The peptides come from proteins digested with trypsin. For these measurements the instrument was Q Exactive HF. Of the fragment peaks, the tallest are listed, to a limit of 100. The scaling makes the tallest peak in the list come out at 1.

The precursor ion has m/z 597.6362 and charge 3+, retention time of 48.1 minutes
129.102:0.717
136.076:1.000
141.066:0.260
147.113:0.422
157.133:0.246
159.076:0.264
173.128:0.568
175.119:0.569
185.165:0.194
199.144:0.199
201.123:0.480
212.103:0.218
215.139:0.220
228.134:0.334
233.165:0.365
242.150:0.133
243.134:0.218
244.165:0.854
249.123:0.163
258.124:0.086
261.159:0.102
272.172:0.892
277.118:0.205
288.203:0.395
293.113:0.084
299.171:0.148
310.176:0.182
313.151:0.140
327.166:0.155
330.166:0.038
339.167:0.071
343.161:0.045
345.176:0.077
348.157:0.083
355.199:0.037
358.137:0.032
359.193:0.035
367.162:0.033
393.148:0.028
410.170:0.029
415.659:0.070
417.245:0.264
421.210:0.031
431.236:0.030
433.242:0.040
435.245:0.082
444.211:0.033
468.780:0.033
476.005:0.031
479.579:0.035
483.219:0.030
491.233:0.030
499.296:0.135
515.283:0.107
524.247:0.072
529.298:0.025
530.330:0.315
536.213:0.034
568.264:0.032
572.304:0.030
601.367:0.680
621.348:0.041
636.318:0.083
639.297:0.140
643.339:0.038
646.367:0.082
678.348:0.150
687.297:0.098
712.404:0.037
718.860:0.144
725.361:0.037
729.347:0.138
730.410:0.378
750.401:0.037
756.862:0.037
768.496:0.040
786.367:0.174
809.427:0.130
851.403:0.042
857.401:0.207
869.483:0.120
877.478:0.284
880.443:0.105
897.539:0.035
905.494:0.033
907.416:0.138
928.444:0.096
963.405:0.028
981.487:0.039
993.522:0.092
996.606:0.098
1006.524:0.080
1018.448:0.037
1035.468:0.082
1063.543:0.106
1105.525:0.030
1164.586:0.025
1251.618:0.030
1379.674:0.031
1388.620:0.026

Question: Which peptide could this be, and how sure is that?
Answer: ASSVVQALQNDYGVDPK
Confidence: very high, 99%
Next best: none

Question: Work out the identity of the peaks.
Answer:
147.113,y1
244.165,y2
359.193,y3
515.283,y5
678.348,y6
907.416,y8
1035.468,y9
159.076,b2
345.176,b4
572.304,b6
643.339,b7
129.102,y1-H2O
1018.448,y9-NH3
141.066,b2-H2O
327.166,b4-H2O
299.171,int VQA
358.137,int QND
136.076,immonium Y

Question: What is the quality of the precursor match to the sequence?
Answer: Calculated m/z: 597.6355; error: +1.2 ppm.

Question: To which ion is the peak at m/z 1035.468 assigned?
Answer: m/z 1035.468 corresponds to y9, i.e. the last 9 residues (QNDYGVDPK), charge 1+.

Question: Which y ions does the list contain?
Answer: y1, y2, y3, y5, y6, y8 and y9.